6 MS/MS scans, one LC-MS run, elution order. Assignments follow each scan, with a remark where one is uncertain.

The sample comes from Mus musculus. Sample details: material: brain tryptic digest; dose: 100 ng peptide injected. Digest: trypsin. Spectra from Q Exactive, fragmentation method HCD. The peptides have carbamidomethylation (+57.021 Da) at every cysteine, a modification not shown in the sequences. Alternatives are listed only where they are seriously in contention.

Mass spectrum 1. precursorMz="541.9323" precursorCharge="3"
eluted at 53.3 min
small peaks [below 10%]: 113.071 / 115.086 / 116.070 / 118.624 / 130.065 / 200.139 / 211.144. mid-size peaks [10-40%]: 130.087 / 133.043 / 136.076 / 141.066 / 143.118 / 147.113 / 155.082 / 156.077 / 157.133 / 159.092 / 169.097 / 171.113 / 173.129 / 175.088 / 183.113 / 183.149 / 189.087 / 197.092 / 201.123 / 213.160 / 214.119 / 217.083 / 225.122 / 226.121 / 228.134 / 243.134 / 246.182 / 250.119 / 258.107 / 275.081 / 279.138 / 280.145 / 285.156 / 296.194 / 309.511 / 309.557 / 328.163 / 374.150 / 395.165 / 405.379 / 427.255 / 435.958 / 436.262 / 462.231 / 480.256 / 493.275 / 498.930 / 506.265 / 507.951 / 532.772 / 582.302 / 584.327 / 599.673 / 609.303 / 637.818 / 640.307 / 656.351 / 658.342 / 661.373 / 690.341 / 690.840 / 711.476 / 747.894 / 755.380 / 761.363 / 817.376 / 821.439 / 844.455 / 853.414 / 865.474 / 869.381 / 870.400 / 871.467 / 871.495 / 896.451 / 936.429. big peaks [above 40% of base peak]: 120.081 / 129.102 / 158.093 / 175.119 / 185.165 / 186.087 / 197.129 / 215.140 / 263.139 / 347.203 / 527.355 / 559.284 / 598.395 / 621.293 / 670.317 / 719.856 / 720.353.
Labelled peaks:
m/z 175.119: y1 +R
m/z 347.203: y3 +TA
m/z 462.231: y4 +D
m/z 559.284: y5 +P
m/z 280.145: y5^2+
m/z 480.256: y9^2+
m/z 670.317: y12^2+ +TQE[Cation:Na]
m/z 719.856: y13^2+ +V
m/z 186.087: b2 +NA
m/z 285.156: b3 +V
m/z 869.381: b8
m/z 158.093: a2
m/z 120.081: immonium F
m/z 720.353: y13^2+ isotope
ID: NAVTQEFGPVPDTAR with a sodium ion in place of a proton (+21.982 Da) (unlocalised)
Chance of being right: 90%
Precursor neutral mass: 1622.775 Da

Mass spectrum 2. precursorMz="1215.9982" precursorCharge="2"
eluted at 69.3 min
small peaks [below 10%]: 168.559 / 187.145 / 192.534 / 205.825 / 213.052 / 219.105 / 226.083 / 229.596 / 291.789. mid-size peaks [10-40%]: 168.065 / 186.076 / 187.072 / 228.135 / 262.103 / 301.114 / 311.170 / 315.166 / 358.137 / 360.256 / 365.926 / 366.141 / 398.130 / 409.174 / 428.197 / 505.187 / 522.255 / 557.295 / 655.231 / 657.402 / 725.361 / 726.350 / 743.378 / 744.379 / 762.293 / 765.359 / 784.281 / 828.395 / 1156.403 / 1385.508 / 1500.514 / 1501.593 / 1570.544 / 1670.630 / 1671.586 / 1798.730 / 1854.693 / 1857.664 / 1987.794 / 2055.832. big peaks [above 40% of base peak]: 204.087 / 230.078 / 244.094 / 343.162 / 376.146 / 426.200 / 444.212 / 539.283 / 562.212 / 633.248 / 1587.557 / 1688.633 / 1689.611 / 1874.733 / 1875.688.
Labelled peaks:
m/z 262.103: y2 +EN
m/z 376.146: y4 +GG
m/z 505.187: y5 +E
m/z 562.212: y6 +G
m/z 633.248: y7 +A
m/z 784.281: y8 +E[Cation:Na]
m/z 1156.403: y12
m/z 1385.508: y14 +TQ
m/z 1500.514: y15 +D
m/z 1587.557: y16 +S
m/z 1688.633: y17 +T
m/z 1987.794: y19 +LW
m/z 230.078: b2 +DN
m/z 343.162: b3 +L
m/z 444.212: b4 +T
m/z 557.295: b5 +L
m/z 743.378: b6 +W
m/z 1798.730: b16
m/z 2055.832: b19 +AGE
m/z 244.094: y2-18
m/z 301.114: y3-18
m/z 358.137: y4-18
m/z 1570.544: y16-17
m/z 1670.630: y17-18
m/z 1671.586: y17-17
m/z 1857.664: y18-17
m/z 213.052: b2-17
m/z 426.200: b4-18
m/z 539.283: b5-18
m/z 725.361: b6-18
m/z 726.350: b6-17
m/z 315.166: a3
m/z 187.072: int GE
m/z 228.135: int NL
ID: DNLTLWTSDTQGDEAEAGEGGEN with a sodium ion in place of a proton (+21.982 Da) (unlocalised)
Chance of being right: 90%
Precursor neutral mass: 2429.982 Da

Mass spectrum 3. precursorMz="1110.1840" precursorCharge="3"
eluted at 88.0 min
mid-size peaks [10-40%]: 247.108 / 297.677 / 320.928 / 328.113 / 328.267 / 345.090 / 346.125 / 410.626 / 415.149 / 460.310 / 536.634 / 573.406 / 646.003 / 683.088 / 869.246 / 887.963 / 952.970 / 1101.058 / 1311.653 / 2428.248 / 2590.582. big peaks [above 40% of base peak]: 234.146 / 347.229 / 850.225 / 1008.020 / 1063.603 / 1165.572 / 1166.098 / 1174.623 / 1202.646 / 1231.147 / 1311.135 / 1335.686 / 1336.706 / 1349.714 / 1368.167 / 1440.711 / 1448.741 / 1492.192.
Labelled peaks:
m/z 234.146: y2 +SK
m/z 347.229: y3 +I
m/z 460.310: y4 +L
m/z 573.406: y5 +L
m/z 1063.603: y11
m/z 1335.686: y15
m/z 1008.020: y21^2+
m/z 1368.167: y27^2+
m/z 346.125: b3 +ESE
m/z 1101.058: y23-18^2+
m/z 1165.572: y24-17^2+
m/z 328.113: b3-18
m/z 415.149: b4-18
m/z 850.225: b7-18
ID: ESESCDCLQGFQLTHSLGGGTGSGMGTLLISK at M+1
Chance of being right: 35%
Competing matches: ESESCDCLQ[Deamidated]GFQLTHSLGGGTGSGMGTLLISK (35%); ESESCDCLQGFQ[Deamidated]LTHSLGGGTGSGMGTLLISK (15%)
Precursor neutral mass: 3327.530 Da (M+1 peak)

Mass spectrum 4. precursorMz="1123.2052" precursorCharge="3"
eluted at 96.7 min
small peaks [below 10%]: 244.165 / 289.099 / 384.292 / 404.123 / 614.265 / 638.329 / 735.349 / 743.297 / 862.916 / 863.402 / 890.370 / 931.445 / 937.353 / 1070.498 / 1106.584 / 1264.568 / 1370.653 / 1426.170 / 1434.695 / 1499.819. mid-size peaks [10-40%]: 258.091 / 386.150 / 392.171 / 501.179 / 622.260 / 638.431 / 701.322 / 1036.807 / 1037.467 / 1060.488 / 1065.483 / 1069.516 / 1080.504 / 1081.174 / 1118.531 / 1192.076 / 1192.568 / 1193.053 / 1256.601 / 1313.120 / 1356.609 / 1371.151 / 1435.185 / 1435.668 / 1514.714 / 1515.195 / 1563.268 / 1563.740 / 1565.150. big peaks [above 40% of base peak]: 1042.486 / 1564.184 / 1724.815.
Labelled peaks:
m/z 392.171: y3 +GCR
m/z 622.260: y5 +TE
m/z 735.349: y6 +I
m/z 1065.483: y9 +GCL
m/z 1356.609: y12 +YGA
m/z 1724.815: y16
m/z 862.916: y16^2+
m/z 931.445: y17^2+ +H
m/z 1118.531: y20^2+ +VQF
m/z 1192.076: y21^2+ +F
m/z 1256.601: y22^2+ +E
m/z 1313.120: y23^2+ +L
m/z 1370.653: y24^2+ +D
m/z 1435.185: y25^2+ +Q[Deamidated]
m/z 1515.195: y26^2+ +C
m/z 1563.740: y27^2+ +P
m/z 1080.504: y28^3+ +L
m/z 743.297: b7
m/z 1060.488: y19-17^2+
m/z 1426.170: y25-18^2+
m/z 289.099: int AGC
m/z 1192.568: y21^2+ isotope
ID: AGLPCQ[Deamidated]DLEFVQFHPTGIYGAGCLITEGCR
Chance of being right: 65%
Competing matches: AGLPCQDLEFVQFHPTGIYGAGCLITEGCR at M+1 (35%)
Precursor neutral mass: 3366.594 Da

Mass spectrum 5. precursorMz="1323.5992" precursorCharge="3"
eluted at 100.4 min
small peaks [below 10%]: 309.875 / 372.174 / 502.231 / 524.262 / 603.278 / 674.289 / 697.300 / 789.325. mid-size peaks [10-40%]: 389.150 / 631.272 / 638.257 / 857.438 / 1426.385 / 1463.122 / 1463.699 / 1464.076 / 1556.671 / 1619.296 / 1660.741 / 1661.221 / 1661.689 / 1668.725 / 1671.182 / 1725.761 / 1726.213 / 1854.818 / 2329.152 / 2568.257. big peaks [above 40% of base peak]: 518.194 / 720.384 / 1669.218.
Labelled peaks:
m/z 524.262: y4
m/z 720.384: y6 +PV
m/z 857.438: y7 +H
m/z 1668.725: y29^2+
m/z 389.150: b3 +CVE
m/z 518.194: b4 +E
m/z 631.272: b5 +L
m/z 603.278: a5
m/z 372.174: int EEL
m/z 1669.218: y29^2+ isotope
ID: CVEELPEWN[Deamidated]FDGSSTFQSEGSNSNMYLHPVAMFR at M+2
Chance of being right: 15%
Competing matches: CVEELPEWNFDGSSTFQSEGSNSN[Deamidated]MYLHPVAMFR at M+2 (15%); CVEELPEWNFDGSSTFQSEGSN[Deamidated]SNMYLHPVAMFR at M+2 (15%); CVEELPEWNFDGSSTFQSEGSNSNMYLHPVAMFR at M+3 (5%)
Precursor neutral mass: 3967.776 Da (M+2 peak)

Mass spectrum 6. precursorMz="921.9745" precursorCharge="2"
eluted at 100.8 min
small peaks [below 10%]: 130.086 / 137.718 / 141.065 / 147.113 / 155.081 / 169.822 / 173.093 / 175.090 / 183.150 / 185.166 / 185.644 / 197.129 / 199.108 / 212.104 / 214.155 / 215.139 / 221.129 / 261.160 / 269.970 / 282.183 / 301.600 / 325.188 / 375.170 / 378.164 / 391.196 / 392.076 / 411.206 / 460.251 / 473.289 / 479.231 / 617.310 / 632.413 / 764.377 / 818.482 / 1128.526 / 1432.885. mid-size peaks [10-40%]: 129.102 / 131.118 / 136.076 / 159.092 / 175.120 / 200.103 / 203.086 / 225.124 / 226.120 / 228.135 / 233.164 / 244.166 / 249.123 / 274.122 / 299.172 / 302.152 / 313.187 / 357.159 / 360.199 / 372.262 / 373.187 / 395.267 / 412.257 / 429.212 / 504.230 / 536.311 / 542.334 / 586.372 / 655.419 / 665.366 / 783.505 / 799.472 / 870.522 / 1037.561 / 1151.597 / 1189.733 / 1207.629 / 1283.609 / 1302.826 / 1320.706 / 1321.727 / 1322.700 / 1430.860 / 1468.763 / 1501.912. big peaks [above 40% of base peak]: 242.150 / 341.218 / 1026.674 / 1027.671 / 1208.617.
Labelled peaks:
m/z 147.113: y1 +K
m/z 536.311: y4 +ELF
m/z 1037.561: y9
m/z 1151.597: y10 +N
m/z 1208.617: y11 +G
m/z 1468.763: y13 +FI
m/z 203.086: b2 +MA
m/z 274.122: b3 +A
m/z 375.170: b4 +T
m/z 129.102: y1-18
m/z 130.086: y1-17
m/z 357.159: b4-18
m/z 504.230: b5-18
m/z 617.310: b6-18
m/z 175.090: a2
ID: MAATFIGNSTAIQ[Deamidated]ELFK
Chance of being right: 85%
Competing matches: MAATFIGN[Deamidated]STAIQELFK (5%)
Precursor mass error: +6.0 ppm | Precursor neutral mass: 1841.934 Da